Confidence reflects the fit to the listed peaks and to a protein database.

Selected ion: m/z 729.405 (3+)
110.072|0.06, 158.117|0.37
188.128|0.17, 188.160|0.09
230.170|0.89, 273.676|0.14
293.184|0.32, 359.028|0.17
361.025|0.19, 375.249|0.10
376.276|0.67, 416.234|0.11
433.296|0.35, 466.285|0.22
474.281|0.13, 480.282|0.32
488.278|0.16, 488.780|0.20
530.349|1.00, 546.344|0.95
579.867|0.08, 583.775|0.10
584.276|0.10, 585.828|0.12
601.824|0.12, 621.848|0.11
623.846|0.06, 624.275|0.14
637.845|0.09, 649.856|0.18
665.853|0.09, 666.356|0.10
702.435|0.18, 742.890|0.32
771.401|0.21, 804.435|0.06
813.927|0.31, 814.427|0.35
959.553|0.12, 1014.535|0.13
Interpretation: (+229.16)-GEK(+229.16)GEPGGAGADGVP(+15.99)GK(+229.16)
Reliability: high, 90%
Modified residues: a TMT 6/10/11-plex tag on the N-terminus, a TMT 6/10/11-plex tag on K3, oxidation on P15 and a TMT 6/10/11-plex tag on K17
Chemical formula: C85[13C]12H159N22[15N]3O31
Bond coverage: 9 of 16
Protein match: Collagen alpha-1(III) chain (Col3a1, P08121)
Residues: 740-756
Species: Mus musculus
Precursor neutral mass: 2185.193 Da
What each peak is:
110.072|0.06 none, 158.117|0.37 none
188.128|0.17 none, 188.160|0.09 none
230.170|0.89 whole tag, 273.676|0.14 y3^2
293.184|0.32 none, 359.028|0.17 none
361.025|0.19 none, 375.249|0.10 none
376.276|0.67 y1, 416.234|0.11 b2
433.296|0.35 y2, 466.285|0.22 none
474.281|0.13 none, 480.282|0.32 b5^2
488.278|0.16 none, 488.780|0.20 none
530.349|1.00 none, 546.344|0.95 y3
579.867|0.08 none, 583.775|0.10 none
584.276|0.10 none, 585.828|0.12 b8^2
601.824|0.12 none, 621.848|0.11 none
623.846|0.06 none, 624.275|0.14 none
637.845|0.09 none, 649.856|0.18 b10^2
665.853|0.09 none, 666.356|0.10 none
702.435|0.18 y5, 742.890|0.32 b12^2
771.401|0.21 b13^2, 804.435|0.06 none
813.927|0.31 none, 814.427|0.35 none
959.553|0.12 b5, 1014.535|0.13 none

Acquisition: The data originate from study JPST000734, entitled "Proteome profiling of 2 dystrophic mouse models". Sample organism: Mus musculus. Conditions of this sample: strain: C57BL/6 background; material: tibialis anterior muscle; health: mixed: healthy and Duchenne muscular dystrophy models; multiplexed genotypes: wild type, mdx, mdx52 (3 mice each); fraction: IEF fraction 57. The digestion used trypsin. Fragmentation was carried out by HCD, with Q Exactive as the instrument.